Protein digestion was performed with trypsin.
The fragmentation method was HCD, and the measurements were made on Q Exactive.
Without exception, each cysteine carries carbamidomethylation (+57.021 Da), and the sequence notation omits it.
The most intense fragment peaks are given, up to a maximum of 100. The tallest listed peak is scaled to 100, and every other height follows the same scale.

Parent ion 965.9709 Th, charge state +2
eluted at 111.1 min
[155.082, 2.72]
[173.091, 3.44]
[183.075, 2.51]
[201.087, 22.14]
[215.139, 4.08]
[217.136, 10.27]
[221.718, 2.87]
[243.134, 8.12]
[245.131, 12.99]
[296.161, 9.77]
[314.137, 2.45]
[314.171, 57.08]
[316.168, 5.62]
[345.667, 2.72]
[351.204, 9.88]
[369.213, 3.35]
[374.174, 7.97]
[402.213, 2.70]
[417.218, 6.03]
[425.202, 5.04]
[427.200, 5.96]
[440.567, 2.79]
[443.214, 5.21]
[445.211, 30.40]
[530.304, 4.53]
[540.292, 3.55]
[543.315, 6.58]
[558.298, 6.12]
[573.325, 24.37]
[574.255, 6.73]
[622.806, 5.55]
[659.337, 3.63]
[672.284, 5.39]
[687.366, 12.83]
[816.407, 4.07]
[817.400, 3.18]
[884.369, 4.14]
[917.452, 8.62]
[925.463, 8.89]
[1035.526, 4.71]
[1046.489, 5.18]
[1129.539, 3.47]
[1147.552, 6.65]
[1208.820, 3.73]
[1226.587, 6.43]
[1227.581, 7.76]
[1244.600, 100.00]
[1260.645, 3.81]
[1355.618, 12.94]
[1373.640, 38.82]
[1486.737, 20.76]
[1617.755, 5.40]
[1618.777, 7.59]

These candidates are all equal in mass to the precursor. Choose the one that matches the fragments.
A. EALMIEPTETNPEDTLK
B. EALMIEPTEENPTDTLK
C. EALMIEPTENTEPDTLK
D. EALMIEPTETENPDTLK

D, i.e. EALMIEPTETENPDTLK. Count of matched b and y ions: 13 for A, 12 for B, 13 for C and 15 for D.

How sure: 0.99
Peak identities:
m/z 573.325: y5
m/z 687.366: y6
m/z 816.407: y7
m/z 917.452: y8
m/z 1046.489: y9
m/z 1147.552: y10
m/z 1244.600: y11
m/z 622.806: y11^2
m/z 1373.640: y12
m/z 1486.737: y13
m/z 1617.755: y14
m/z 201.087: b2
m/z 314.171: b3
m/z 445.211: b4
m/z 558.298: b5
m/z 1129.539: y10-H2O
m/z 1226.587: y11-H2O
m/z 1227.581: y11-NH3
m/z 1355.618: y12-H2O
m/z 183.075: b2-H2O
m/z 296.161: b3-H2O
m/z 427.200: b4-H2O
m/z 540.292: b5-H2O
m/z 173.091: a2
m/z 417.218: a4
m/z 530.304: a5
m/z 215.139: int(TL)
m/z 217.136: int(LM-CO)
m/z 243.134: int(IE)
m/z 245.131: int(LM)
m/z 316.168: int(ALM)
m/z 374.174: int(MIE)
m/z 672.284: int(PTETEN)